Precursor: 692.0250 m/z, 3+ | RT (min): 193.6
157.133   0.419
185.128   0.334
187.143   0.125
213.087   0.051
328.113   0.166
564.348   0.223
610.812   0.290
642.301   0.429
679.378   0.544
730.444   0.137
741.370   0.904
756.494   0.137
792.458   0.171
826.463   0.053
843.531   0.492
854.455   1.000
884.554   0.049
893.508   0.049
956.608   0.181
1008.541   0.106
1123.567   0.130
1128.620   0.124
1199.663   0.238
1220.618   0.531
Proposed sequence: C[Carbamidomethyl]IRPDVLPDDTIDLLYR
Confidence: 99%
Modified residues: carbamidomethylation on C1; Elemental formula: C91H148N24O29S; Precursor error: -1.6 ppm; Bond coverage: 9 of 16; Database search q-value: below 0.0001; Protein match: IrrE N-terminal-like domain-containing protein (PP_5400, Q88BY7); Protein positions: 334-350; Organism: Pseudomonas putida; Neutral mass: 2073.053 Da
Peak identities:
| m/z | ion |
|---|---|
| 564.35 | y4 |
| 679.38 | y5 |
| 792.46 | y6 |
| 893.51 | y7 |
| 1008.54 | y8 |
| 1123.57 | y9 |
| 1220.62 | y10 |
| 610.81 | y10 2+ |
| 642.30 | b5 |
| 741.37 | b6 |
| 854.46 | b7 |
| 826.46 | a7 |
| 213.09 | PD internal |
| 328.11 | PDD internal |

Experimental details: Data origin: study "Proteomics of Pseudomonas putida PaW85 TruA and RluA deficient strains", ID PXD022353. Derived from Pseudomonas putida KT2440. Proteins were subjected to digestion with trypsin. Spectra from LTQ Orbitrap XL.